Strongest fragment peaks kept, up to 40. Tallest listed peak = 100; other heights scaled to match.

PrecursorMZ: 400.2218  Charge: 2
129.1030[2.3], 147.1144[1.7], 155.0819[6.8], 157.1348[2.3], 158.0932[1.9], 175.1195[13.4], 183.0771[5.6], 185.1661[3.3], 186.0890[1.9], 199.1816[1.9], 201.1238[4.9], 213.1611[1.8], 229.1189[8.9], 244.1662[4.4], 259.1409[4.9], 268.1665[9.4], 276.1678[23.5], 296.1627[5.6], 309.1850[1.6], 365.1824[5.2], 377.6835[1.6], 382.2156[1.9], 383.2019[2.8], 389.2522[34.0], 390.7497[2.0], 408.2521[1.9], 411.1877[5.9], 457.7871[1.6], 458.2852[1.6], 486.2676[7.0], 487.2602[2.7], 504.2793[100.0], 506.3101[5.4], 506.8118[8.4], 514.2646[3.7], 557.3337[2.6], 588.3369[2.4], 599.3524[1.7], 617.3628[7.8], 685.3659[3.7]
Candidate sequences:
#1 [Gln->pyro-Glu]-QALDTLR (0.60)
#2 [Gln->pyro-Glu]-QLADTLR (0.10)
#3 another sequence or form (0.30)
Precursor neutral mass: 798.429 Da
Peaks accounted for for the leading candidate: y_4+ = 504.2793, y_3+ = 389.2522, y_1+ = 175.1195, a_3+ = 268.1665, internal LD = 229.1189, y_5+ = 617.3628, y_4-H2O+ = 486.2676, a_2+ = 155.0819, b_4+ = 411.1877, b_2+ = 183.0771, b_3+ = 296.1627, internal LD-CO = 201.1238, y_1-NH3+ = 158.0932, y_5-H2O+ = 599.3524, y_5++ = 309.1850

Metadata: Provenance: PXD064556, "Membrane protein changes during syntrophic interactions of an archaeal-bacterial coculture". Organisms in this study: Nitratidesulfovibrio vulgaris str. Hildenborough and Methanococcus maripaludis S2. Experimental condition: material: whole cells; medium: CCMA medium, anaerobic, 37 °C; time: stationary phase. Digested with trypsin. Data were collected with HCD fragmentation on Orbitrap Exploris 480.